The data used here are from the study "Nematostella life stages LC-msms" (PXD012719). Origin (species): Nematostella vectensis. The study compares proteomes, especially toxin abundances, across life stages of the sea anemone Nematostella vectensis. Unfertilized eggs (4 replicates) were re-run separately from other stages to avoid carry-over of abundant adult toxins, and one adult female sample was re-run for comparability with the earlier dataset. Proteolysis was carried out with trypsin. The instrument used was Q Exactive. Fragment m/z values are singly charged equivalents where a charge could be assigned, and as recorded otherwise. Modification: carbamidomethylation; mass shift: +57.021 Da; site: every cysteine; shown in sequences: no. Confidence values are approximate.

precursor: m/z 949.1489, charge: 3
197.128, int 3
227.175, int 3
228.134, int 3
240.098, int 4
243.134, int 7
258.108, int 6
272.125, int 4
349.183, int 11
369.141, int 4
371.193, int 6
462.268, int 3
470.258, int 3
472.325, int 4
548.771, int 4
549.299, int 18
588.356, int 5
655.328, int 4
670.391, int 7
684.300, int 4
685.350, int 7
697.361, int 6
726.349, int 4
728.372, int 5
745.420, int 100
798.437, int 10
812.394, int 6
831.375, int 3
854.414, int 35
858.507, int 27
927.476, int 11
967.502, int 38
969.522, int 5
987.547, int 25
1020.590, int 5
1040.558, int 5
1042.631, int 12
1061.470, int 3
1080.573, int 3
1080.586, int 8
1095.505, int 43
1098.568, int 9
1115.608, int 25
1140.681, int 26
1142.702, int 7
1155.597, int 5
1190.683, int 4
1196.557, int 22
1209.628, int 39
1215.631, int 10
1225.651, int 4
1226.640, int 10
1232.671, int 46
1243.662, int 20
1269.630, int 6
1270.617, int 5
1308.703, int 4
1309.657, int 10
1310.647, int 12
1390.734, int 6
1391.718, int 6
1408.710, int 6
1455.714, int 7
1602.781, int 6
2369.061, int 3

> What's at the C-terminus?
Arginine [R].

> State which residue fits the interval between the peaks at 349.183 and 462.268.
Measured gap 113.085 versus residue mass 113.084: a match to leucine or isoleucine (L/I).

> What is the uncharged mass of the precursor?
2844.425 Da, found by subtracting 1.00728 from the m/z and multiplying the difference by 3.

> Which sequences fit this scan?
DKAEQLLELDNWFQQELPVSISSR
Reliability: 0.99
Competing matches: n/a

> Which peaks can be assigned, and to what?
745.420,y7
858.507,y8
987.547,y9
1115.608,y10
1243.662,y11
549.299,y5
349.183,y3
927.476,b8
798.437,b7
1226.640,y11-NH3
243.134,internal LE
1455.714,b12
685.350,b6
1390.734,y12
1602.781,b13
371.193,internal EQL
258.108,internal EQ
1269.630,b11
1155.597,b10
1040.558,b9
1225.651,y11-H2O
240.098,internal EQ-H2O
227.175,internal LL
197.128,internal PV
462.268,y4

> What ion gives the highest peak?
m/z 745.420 is labelled y7, which refers to the last 7 residues (PVSISSR), charge 1+.

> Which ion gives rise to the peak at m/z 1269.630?
The peak at m/z 1269.630 comes from b11, that is, the first 11 residues (DKAEQLLELDN), charge 1+.

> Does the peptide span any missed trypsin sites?
1: after K2.

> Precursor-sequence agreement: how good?
m/z calculated: 949.1504. Resulting error: -1.6 ppm.